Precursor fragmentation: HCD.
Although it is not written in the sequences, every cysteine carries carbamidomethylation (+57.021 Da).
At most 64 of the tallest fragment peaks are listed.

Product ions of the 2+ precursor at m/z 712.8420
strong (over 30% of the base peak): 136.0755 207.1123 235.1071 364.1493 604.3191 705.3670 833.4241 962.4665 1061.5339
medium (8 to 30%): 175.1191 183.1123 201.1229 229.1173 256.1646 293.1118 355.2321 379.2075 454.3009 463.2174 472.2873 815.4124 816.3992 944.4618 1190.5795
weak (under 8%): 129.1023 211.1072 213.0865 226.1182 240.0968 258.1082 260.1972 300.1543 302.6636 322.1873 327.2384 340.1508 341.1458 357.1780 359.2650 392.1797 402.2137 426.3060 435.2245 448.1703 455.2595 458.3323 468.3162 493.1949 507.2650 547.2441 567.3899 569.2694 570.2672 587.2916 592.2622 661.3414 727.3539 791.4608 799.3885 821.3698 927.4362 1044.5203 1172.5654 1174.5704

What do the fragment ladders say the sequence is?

With a charge of 2+, the precursor at m/z 712.8420 amounts to 1423.669 Da as a neutral molecule.

y ladder as read from the C-terminus, with water plus a proton (19.018) as the base:
y1 175.1191: +156.1013 = R
y2 322.1873: +147.0682 = F
y3 379.2075: +57.0202 = G
y4 507.2650: +128.0575 = Q
y5 604.3191: +97.0541 = P
y6 705.3670: +101.0479 = T
y7 833.4241: +128.0571 = Q
y8 962.4665: +129.0424 = E
y9 1061.5339: +99.0674 = V
y10 1190.5795: +129.0456 = E
Step from the final y ion to the whole peptide (MH+): 234.10 = a gap that could be A + Y, or F + S, or H + P

b series | from N-terminus | start H+ (1.007):
b2 235.1071: +234.0998 = a gap that could be A + Y, or F + S, or H + P
b3 364.1493: +129.0422 = E
b4 463.2174: +99.0681 = V
b5 592.2622: +129.0448 = E
b7 821.3698: +229.1076 = a gap that could be Q + T

Reading, N- to C-terminus: {234.0998}EVEQTPQGFR (unresolved stretches are given as masses).

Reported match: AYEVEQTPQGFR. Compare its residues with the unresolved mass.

AY accounts for the 234.0998 gap (calc. 234.100).
The peptide's calculated mass is 1423.673 Da.

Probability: 99%
Peak annotations:
  207.1123 a2
  604.3191 y5
  962.4665 y8
  235.1071 b2
  364.1493 b3
  1061.5339 y9
  705.3670 y6
  833.4241 y7
  136.0755 imm(Y)
  1190.5795 y10
  816.3992 y7-NH3
  944.4618 y8-H2O
  293.1118 int(YE)
  201.1229 int(EV-CO)
  379.2075 y3
  463.2174 b4
  815.4124 y7-H2O
  175.1191 y1
  229.1173 int(EV)
  587.2916 y5-NH3
  1172.5654 y10-H2O
  211.1072 int(EV-H2O)
  392.1797 int(YEV)
  435.2245 a4
  507.2650 y4
  592.2622 b5
  226.1182 int(PQ)
  240.0968 int(EQ-H2O)
  357.1780 int(VEQ)
  322.1873 y2
  258.1082 int(EQ)
  821.3698 b7